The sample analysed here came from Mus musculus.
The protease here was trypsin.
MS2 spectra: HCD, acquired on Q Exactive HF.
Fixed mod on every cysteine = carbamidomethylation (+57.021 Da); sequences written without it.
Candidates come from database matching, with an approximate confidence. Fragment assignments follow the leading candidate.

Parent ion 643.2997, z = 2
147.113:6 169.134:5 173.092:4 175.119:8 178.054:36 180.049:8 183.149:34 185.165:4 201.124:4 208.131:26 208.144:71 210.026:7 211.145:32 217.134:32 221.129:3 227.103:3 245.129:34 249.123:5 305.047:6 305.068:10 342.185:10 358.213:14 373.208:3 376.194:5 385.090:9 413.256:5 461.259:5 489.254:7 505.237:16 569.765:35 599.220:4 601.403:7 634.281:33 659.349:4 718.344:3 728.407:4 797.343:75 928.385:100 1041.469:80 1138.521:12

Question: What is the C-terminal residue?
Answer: That is arginine (R).

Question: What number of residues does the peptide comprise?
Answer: 10 amino acid residues.

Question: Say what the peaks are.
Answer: 175.119 y1, 183.149 internal-PL-CO, 211.145 internal-PL, 217.134 a2, 245.129 b2, 342.185 internal-PLM, 358.213 b3, 376.194 y3, 461.259 a4, 489.254 b4, 505.237 y4, 569.765 y9(2+), 634.281 y5, 797.343 y6, 928.385 y7, 1041.469 y8, 1138.521 y9

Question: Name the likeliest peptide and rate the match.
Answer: FPLMYEENSR, probability 99%